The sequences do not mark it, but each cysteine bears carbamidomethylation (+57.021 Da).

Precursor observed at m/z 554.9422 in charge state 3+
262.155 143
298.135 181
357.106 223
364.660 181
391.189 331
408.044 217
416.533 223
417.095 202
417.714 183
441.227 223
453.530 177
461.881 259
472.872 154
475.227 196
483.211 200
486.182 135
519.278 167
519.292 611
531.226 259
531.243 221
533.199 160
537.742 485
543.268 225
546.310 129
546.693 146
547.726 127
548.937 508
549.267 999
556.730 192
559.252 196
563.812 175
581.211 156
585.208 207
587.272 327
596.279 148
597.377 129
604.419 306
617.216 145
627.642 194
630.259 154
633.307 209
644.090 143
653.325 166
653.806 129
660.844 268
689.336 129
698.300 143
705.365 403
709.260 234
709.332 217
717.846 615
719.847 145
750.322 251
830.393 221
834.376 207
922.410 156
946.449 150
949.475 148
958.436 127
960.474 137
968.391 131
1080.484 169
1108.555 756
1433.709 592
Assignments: 549.267 is precursor-NH3³⁺; 717.846 is y11²⁺; 519.292 is y4; 548.937 is precursor-H2O³⁺; 705.365 is y5; 391.189 is y3; 587.272 is y9-H2O²⁺; 531.226 is y8-NH3²⁺; 709.332 is y11-NH3²⁺; 475.227 is y7²⁺; 559.252 is int. DEWK; 417.714 is y6²⁺; 596.279 is y9²⁺; 262.155 is y2; 958.436 is b8
Matches:
#1 EVDKIEDEWKESR 99%
PTMs: none | Mass error: +9.1 ppm | Intensity explained: 34% | Backbone bonds with an ion: 8 of 12 | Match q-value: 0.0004

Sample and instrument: For digestion, trypsin was used. Measured on timsTOF Pro.